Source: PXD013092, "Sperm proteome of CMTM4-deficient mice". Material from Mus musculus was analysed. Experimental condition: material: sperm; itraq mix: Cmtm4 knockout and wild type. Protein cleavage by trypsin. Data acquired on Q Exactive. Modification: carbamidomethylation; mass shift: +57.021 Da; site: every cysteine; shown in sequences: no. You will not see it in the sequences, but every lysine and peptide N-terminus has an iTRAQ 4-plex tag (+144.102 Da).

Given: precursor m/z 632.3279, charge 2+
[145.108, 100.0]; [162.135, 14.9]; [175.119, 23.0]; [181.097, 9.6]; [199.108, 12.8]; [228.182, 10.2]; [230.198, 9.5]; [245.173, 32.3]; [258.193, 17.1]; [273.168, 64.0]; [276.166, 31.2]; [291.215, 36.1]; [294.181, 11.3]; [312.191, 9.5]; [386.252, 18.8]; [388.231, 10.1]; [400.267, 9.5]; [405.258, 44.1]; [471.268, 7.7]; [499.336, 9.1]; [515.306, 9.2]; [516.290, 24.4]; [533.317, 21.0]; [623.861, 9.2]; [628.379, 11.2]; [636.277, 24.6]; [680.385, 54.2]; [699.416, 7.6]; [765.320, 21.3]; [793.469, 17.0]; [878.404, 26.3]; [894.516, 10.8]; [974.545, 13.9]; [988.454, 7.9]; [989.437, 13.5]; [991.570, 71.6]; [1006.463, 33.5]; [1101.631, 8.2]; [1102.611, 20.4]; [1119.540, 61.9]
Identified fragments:
- 175.119: y1
- 276.166: y2
- 636.277: y5
- 765.320: y6
- 878.404: y7
- 1006.463: y8
- 258.193: b1
- 386.252: b2
- 499.336: b3
- 628.379: b4
- 699.416: b5
- 988.454: y8-H2O
- 989.437: y8-NH3
- 230.198: a1
- 145.108: tag ion
Candidates, best first:
1. LQLEACETR | almost certain
Mods: only the fixed ones; Monoisotopic mass: 1262.6411 Da; Mass error: +0.1 ppm; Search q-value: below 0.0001; Protein: Plectin (Plec, Q9QXS1); Location: 1139-1147; Organism: Mus musculus; Precursor neutral mass: 1262.641 Da; Stretches of unproven order: C6-E7